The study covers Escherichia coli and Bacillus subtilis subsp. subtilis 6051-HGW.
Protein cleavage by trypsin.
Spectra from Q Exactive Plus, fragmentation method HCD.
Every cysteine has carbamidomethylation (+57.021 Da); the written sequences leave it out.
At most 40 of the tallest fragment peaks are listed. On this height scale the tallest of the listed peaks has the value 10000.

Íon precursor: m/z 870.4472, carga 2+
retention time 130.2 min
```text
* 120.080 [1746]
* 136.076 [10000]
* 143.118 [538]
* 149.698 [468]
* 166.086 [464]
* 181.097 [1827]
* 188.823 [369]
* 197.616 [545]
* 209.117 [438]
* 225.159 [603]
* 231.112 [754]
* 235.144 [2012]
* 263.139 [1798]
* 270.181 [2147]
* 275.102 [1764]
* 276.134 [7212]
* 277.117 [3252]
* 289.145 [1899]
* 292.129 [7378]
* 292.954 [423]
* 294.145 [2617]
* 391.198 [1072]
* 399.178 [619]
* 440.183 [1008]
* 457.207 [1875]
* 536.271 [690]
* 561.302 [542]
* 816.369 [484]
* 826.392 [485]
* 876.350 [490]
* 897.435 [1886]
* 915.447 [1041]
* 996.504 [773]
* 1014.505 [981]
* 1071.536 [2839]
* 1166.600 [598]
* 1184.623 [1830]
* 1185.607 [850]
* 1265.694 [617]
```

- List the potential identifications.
  LGVGSDDTVAVGIVYQF
Certainty: almost certain

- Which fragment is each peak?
  136.08 (immonium Y), 292.13 (int(YQ)), 276.13 (y2-H2O), 277.12 (y2-NH3), 1071.54 (b12), 294.15 (y2), 270.18 (b3), 235.14 (int(VY-CO)), 897.44 (b10-H2O), 457.21 (y3), 1184.62 (b13), 263.14 (int(VY)), 120.08 (immonium F), 391.20 (int(VYQ)), 915.45 (b10), 440.18 (y3-NH3), 1014.51 (b11), 996.50 (b11-H2O), 1265.69 (b14-H2O), 1166.60 (b13-H2O), 143.12 (a2), 826.39 (b9-H2O), 166.09 (y1)

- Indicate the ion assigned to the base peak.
  Ion: immonium Y. m/z: 136.076. Corresponds to the immonium ion of tyrosine.